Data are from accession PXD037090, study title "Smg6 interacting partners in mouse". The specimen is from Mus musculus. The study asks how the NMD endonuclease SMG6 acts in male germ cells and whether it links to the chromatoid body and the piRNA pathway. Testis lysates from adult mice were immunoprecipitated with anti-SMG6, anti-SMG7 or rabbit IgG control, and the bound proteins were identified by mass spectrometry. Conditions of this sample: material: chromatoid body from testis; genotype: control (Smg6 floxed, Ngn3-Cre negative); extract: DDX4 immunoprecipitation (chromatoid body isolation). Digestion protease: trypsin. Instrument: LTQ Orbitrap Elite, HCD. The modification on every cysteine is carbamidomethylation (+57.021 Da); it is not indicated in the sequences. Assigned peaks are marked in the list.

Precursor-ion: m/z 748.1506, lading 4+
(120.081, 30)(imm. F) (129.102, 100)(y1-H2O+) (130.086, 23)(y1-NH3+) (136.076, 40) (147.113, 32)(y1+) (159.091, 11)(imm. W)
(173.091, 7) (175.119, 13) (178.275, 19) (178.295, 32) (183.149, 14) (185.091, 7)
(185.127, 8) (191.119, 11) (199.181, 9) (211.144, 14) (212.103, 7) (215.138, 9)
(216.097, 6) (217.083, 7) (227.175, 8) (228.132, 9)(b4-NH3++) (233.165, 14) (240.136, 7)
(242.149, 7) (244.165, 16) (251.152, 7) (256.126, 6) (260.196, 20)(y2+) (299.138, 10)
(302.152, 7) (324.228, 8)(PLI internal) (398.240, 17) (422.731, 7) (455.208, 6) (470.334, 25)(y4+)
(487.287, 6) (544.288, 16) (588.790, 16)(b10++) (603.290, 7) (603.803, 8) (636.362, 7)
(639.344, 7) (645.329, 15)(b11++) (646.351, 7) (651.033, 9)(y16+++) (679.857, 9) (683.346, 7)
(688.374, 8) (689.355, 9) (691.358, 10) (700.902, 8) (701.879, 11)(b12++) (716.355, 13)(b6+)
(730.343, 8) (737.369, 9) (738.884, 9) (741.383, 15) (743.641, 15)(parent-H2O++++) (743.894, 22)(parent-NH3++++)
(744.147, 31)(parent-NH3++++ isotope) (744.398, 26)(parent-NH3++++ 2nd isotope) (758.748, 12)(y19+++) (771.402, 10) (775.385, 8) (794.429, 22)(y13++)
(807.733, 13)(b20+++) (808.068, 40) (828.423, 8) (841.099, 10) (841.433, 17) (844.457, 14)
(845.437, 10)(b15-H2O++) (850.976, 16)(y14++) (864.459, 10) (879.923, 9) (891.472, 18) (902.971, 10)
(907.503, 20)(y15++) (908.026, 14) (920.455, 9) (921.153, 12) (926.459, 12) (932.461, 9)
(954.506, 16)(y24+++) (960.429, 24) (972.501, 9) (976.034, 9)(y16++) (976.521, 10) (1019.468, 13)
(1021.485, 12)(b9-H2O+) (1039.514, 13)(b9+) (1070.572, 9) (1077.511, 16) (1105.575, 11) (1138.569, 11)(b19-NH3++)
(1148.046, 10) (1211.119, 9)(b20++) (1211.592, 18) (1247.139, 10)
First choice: KTELEDHSVHLLFSANRWEQVPLIK
Confidence in the match: fairly confident
Molecular formula: C136H213N37O39 | Intensity explained: 42% | Protein's organism: Mus musculus | Neutral mass: 2988.573 Da | Stretches of unproven order: T2-D6, H7-V9, F13-Q20, P22-L23